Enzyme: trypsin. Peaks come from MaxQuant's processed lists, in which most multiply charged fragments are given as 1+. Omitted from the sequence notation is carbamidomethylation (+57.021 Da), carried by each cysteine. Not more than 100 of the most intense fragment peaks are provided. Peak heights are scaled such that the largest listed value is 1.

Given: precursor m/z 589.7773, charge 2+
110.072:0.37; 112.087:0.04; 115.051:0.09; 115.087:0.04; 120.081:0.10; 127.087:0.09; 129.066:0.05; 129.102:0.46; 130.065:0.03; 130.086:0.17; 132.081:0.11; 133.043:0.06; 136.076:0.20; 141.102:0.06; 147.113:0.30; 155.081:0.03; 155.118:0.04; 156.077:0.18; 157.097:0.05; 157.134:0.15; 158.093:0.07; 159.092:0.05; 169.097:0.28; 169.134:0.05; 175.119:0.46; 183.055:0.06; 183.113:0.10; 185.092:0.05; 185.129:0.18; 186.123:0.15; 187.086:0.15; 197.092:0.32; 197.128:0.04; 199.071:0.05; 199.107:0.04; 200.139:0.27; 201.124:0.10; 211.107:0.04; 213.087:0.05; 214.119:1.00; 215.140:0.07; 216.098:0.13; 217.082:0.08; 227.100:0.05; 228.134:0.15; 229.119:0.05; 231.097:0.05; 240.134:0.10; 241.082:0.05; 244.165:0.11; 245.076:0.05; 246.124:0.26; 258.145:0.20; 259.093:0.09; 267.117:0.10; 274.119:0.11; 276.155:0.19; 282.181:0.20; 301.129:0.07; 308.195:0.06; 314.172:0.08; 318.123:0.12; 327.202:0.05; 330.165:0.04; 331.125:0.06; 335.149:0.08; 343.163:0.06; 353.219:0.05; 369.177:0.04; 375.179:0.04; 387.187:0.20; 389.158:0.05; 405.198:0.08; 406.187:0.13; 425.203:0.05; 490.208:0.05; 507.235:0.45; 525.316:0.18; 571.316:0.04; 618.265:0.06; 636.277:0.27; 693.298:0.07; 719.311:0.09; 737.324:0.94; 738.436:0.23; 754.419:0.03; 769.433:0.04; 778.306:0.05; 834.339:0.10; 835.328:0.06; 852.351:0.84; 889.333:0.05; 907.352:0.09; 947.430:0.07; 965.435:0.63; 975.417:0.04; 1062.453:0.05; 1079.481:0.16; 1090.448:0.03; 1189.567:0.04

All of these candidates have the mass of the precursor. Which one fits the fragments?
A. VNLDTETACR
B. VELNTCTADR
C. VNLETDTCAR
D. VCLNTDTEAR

Option A: VNLDTETACR.

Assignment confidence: secure, 99%
Matched peaks: 112.087 R-NH3 immonium; 133.043 C(cam) immonium; 158.093 y1-NH3; 175.119 y1; 186.123 a2; 197.092 b2-NH3; 199.071 internal DT-H2O; 200.139 internal NL-CO; 201.124 internal LD-CO; 213.087 internal TE-H2O; 214.119 b2; 217.082 internal DT; 228.134 internal NL; 229.119 internal LD; 231.097 internal TE; 318.123 y2-NH3; 327.202 b3; 330.165 internal LDT; 335.149 y2; 343.163 internal NLD; 389.158 y3-NH3; 406.187 y3; 425.203 b4-NH3; 490.208 y4-NH3; 507.235 y4; 618.265 y5-H2O; 636.277 y5; 719.311 y6-H2O; 737.324 y6; 834.339 y7-H2O; 835.328 y7-NH3; 852.351 y7; 947.430 y8-H2O; 965.435 y8; 1062.453 y9-NH3; 1079.481 y9